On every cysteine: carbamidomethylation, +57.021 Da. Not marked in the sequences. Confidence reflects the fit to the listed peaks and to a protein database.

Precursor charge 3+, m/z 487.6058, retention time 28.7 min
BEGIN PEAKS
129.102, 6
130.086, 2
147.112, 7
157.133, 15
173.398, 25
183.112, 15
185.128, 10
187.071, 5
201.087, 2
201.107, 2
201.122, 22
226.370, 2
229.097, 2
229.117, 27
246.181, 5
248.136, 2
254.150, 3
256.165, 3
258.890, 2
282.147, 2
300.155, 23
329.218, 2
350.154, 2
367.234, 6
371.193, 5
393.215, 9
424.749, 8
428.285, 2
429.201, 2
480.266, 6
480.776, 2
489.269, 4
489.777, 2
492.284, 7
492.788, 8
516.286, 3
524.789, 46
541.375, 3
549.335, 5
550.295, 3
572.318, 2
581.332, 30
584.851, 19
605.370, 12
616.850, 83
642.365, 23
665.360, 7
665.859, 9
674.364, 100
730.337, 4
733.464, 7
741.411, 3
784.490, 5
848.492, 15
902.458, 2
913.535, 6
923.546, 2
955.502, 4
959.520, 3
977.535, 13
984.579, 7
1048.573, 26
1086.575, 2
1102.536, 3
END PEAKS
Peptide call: LDALAEDKLVM(ox)VK
P(correct): 99%
Modifications: oxidation on M11
Molecular formula: C64H113N15O21S
Calculated monoisotopic mass: 1459.7956 Da
Error: -0.0 ppm
Share of listed intensity explained: 86%
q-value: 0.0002
Stretches of unproven order: none
Fragment annotation:
BEGIN PEAKS
129.102, 6 y1-H2O
130.086, 2 y1-NH3
147.112, 7 y1
157.133, 15 internal AL-CO
173.398, 25 ?
183.112, 15 ?
185.128, 10 internal AL
187.071, 5 internal DA
201.087, 2 internal AE
201.107, 2 ?
201.122, 22 a2
226.370, 2 ?
229.097, 2 ?
229.117, 27 b2
246.181, 5 y2
248.136, 2 ?
254.150, 3 ?
256.165, 3 internal ALA
258.890, 2 ?
282.147, 2 b3-H2O
300.155, 23 b3
329.218, 2 y3-CH4SO
350.154, 2 ?
367.234, 6 y6 2+
371.193, 5 internal DALA
393.215, 9 y3
424.749, 8 y7 2+
428.285, 2 y4-CH4SO
429.201, 2 internal LAED
480.266, 6 y8-H2O 2+
480.776, 2 ?
489.269, 4 y8 2+
489.777, 2 ?
492.284, 7 y4
492.788, 8 y9-CH4SO 2+
516.286, 3 ?
524.789, 46 y9 2+
541.375, 3 y5-CH4SO
549.335, 5 y10-CH4SO 2+
550.295, 3 ?
572.318, 2 ?
581.332, 30 y10 2+
584.851, 19 y11-CH4SO 2+
605.370, 12 y5
616.850, 83 y11 2+
642.365, 23 y12-CH4SO 2+
665.360, 7 y12-H2O 2+
665.859, 9 y12-H2O 2+ 13C
674.364, 100 y12 2+
730.337, 4 ?
733.464, 7 y6
741.411, 3 ?
784.490, 5 y7-CH4SO
848.492, 15 y7
902.458, 2 ?
913.535, 6 y8-CH4SO
923.546, 2 ?
955.502, 4 ?
959.520, 3 y8-H2O
977.535, 13 y8
984.579, 7 ?
1048.573, 26 y9
1086.575, 2 ?
1102.536, 3 ?
END PEAKS

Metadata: The sample was taken from Ferrimicrobium acidiphilum DSM 19497. Recorded for this sample: run type: fraction series; strain: DSM 19497; material: cells; fraction: basic reverse phase fraction 07. The peptides result from digestion with trypsin. The instrument was Orbitrap Fusion, and the fragmentation method was HCD.